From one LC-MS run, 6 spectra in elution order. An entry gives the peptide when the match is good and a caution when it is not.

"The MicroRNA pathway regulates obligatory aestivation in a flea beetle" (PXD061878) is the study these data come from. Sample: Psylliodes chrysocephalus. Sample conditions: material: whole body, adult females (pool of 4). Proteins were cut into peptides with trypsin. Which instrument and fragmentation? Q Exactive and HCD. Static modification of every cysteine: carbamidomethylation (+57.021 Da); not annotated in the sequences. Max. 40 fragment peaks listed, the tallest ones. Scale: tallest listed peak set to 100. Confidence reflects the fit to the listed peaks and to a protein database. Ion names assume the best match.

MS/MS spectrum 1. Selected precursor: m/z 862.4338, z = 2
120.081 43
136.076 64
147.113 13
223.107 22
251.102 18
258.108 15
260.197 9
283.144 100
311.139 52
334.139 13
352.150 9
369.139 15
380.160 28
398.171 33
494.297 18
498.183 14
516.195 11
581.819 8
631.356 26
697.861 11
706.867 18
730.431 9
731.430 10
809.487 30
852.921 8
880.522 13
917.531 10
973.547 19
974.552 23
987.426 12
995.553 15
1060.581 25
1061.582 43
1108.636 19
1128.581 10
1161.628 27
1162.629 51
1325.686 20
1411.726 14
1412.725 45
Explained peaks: [(147.113, "y1 +K"), (260.197, "y2 +L"), (494.297, "y4 +SF"), (631.356, "y5 +H"), (730.431, "y6 +V"), (973.547, "y9 +GSV"), (1060.581, "y10 +S"), (1161.628, "y11 +T"), (1411.726, "y13 +SY"), (311.139, "b2 +FY"), (398.171, "b3 +S"), (380.160, "b3-H2O"), (283.144, "a2"), (852.921, "p-NH3^2"), (223.107, "int(YS-CO)"), (251.102, "int(YS)"), (334.139, "int(SYT-H2O)"), (352.150, "int(SYT)"), (120.081, "imm. F"), (136.076, "imm. Y"), (731.430, "y6 M+1"), (974.552, "y9 M+1"), (1061.582, "y10 M+1"), (1162.629, "y11 M+1"), (1412.725, "y13 M+1")]
Rank 1: FYSYTSGSVVHSFLK with an M+2 precursor
Assignment confidence: 99%
Not ruled out: none found
Precursor neutral mass: 1722.853 Da (M+2 peak)

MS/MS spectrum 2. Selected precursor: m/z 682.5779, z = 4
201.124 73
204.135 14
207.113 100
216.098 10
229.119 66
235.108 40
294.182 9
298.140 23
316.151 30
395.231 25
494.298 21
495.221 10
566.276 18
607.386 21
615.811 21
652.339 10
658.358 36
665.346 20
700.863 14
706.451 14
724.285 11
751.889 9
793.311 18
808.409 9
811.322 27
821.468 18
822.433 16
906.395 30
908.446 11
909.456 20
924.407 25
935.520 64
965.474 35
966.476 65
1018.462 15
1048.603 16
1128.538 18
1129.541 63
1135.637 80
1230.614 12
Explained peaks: [(204.135, "y2 +GK"), (1018.462, "y9"), (566.276, "y10^2 +I"), (1230.614, "y11 +V"), (615.811, "y11^2"), (665.346, "y12^2 +V"), (700.863, "y13^2 +A"), (808.409, "y15^2 +NT"), (495.221, "b4"), (724.285, "b6 +ND"), (811.322, "b7 +S"), (924.407, "b8 +I"), (793.311, "b7-H2O"), (906.395, "b8-H2O"), (298.140, "int(DSI-H2O)"), (316.151, "int(DSI)")]
Rank 1: DEIHNDSIWNTAVVIDNHGDYLGK with an M+2 precursor
Assignment confidence: 99%
Not ruled out: none found
Precursor neutral mass: 2726.282 Da (M+2 peak)

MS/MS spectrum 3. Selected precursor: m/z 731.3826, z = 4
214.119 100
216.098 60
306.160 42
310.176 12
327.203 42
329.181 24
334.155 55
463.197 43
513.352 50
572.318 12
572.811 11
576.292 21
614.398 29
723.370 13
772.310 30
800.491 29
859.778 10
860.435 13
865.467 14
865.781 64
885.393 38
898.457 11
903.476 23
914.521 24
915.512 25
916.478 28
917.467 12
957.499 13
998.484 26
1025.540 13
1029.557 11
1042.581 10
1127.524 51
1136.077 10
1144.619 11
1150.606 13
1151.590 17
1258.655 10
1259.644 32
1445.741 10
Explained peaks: [(513.352, "y4"), (614.398, "y5 +T"), (800.491, "y6 +W"), (915.512, "y7 +N[Deamidated]"), (1144.619, "y9 +TQ"), (572.811, "y9^2"), (1259.644, "y10 +D"), (1445.741, "y11 +W"), (723.370, "y11^2"), (957.499, "y16^2"), (1136.077, "y19^2 +GYH"), (865.781, "y22^3 +PVQ"), (903.476, "y23^3 +L"), (214.119, "b2 +NV"), (327.203, "b3 +L"), (916.478, "b24^3"), (1025.540, "y8-H2O"), (310.176, "b3-NH3")]
Rank 1: NVLPVQGYHGIQGLWDTQN[Deamidated]WTPLKR with an M+1 precursor
Assignment confidence: 55%
Not ruled out: NVLPVQGYHGIQGLWDTQ[Deamidated]NWTPLKR with an M+1 precursor (30%); NVLPVQGYHGIQ[Deamidated]GLWDTQNWTPLKR with an M+1 precursor (5%)
Precursor neutral mass: 2921.501 Da (M+1 peak)

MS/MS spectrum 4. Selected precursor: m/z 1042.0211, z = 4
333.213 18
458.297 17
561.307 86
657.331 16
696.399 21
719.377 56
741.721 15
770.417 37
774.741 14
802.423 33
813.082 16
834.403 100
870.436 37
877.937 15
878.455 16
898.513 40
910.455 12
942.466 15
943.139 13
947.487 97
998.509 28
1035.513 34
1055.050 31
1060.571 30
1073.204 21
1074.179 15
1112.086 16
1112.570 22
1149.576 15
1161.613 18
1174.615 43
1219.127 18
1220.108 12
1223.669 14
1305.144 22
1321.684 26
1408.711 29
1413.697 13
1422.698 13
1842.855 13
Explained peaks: [(333.213, "y3 +SVK"), (561.307, "y5 +PM"), (719.377, "y7 +GT"), (834.403, "y8 +D"), (947.487, "y9 +L"), (1060.571, "y10 +L"), (1174.615, "y11 +N"), (1321.684, "y12 +F"), (1408.711, "y13 +S"), (1842.855, "y17"), (657.331, "b6"), (770.417, "b7 +L"), (898.513, "b8 +K"), (877.937, "b16^2"), (998.509, "b18^2 +QL"), (1055.050, "b19^2 +L"), (741.721, "b20^3 +N"), (1161.613, "b21^2 +V"), (774.741, "b21^3"), (1219.127, "b22^2 +D"), (813.082, "b22^3"), (1305.144, "b24^2 +GD"), (870.436, "b24^3"), (1073.204, "b29^3")]
Rank 1: RTENGVLKPGTDKENDQLLNVDGDFSFNLLDGTPMSVK with an M+1 precursor
Assignment confidence: 99%
Not ruled out: none found
Precursor neutral mass: 4164.055 Da (M+1 peak)

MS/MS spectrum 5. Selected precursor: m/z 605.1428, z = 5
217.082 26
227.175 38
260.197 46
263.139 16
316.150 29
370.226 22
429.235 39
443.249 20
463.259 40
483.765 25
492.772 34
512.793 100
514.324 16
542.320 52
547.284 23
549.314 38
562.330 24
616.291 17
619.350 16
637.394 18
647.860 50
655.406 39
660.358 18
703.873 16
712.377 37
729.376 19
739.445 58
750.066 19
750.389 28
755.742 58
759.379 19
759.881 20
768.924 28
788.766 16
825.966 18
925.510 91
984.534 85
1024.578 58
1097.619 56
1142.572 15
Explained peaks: [(260.197, "y2 +IK"), (739.445, "y6"), (370.226, "y6^2"), (925.510, "y8 +GE"), (463.259, "y8^2"), (1024.578, "y9 +V"), (512.793, "y9^2"), (562.330, "y10^2 +V"), (619.350, "y11^2 +N"), (647.860, "y12^2 +G"), (712.377, "y13^2 +E"), (768.924, "y14^2 +L"), (755.742, "y21^3"), (788.766, "y22^3 +V"), (227.175, "b2 +LL"), (443.249, "b4 +TD"), (542.320, "b5 +V"), (655.406, "b6 +L"), (703.873, "y13-NH3^2"), (637.394, "b6-H2O"), (514.324, "a5"), (217.082, "int(TD)"), (316.150, "int(TDV)"), (429.235, "int(LTDV)")]
Rank 1: LLTDVLVSEGDKVILEGNVVGEPRPEIK with an M+3 precursor
Assignment confidence: 99%
Not ruled out: none found
Precursor neutral mass: 3020.678 Da (M+3 peak)

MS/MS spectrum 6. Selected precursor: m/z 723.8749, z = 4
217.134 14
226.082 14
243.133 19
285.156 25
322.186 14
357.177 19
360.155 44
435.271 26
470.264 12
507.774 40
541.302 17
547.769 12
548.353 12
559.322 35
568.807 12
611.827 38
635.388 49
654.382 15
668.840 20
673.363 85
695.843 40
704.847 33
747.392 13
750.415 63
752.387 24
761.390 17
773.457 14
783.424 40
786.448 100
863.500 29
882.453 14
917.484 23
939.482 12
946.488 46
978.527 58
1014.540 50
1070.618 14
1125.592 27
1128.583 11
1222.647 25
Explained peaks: [(559.322, "y5"), (673.363, "y6 +N"), (786.448, "y7 +L"), (917.484, "y8 +M"), (1014.540, "y9 +P"), (507.774, "y9^2"), (1128.583, "y10 +N"), (285.156, "b3 +LGN"), (547.769, "b10^2"), (704.847, "b13^2 +VQS"), (761.390, "b14^2 +I"), (882.453, "b16^2 +IE"), (939.482, "b17^2 +N"), (695.843, "b13-H2O^2"), (752.387, "b14-H2O^2"), (243.133, "int(IE)"), (322.186, "int(AHL)"), (357.177, "int(IEN)"), (470.264, "int(IIEN)")]
Rank 1: LGNPDEFAHLVQSIIENPMLNGEVVR with an M+1 precursor
Assignment confidence: 90%
Not ruled out: none found
Precursor neutral mass: 2891.470 Da (M+1 peak)